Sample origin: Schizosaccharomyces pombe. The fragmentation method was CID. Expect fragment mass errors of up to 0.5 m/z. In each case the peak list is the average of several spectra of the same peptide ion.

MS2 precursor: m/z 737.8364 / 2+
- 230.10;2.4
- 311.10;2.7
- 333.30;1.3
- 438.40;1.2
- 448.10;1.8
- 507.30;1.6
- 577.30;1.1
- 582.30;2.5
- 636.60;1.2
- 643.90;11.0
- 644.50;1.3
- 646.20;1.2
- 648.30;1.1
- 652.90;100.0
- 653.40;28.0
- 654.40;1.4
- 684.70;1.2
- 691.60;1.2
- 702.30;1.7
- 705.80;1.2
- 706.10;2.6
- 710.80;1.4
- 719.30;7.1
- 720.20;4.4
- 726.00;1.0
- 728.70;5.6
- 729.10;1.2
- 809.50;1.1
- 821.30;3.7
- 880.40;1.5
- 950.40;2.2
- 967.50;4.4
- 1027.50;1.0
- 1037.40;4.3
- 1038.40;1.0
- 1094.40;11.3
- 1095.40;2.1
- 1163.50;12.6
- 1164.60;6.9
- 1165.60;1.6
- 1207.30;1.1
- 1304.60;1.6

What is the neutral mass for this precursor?
1473.658 Da [(m/z − 1.00728) × 2].

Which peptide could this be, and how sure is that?
GLPLGSEDEEDASR (99%)

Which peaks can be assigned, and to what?
  643.90 y(12)-H2O(2+)
  652.90 y(12)(2+)
  706.10 y(6)
  728.70 prec-H2O(2+)
  821.30 y(7)
  880.40 b(9)-H2O
  950.40 y(8)
  1037.40 y(9)
  1038.40 y(9) M+1
  1094.40 y(10)
  1095.40 y(10) M+1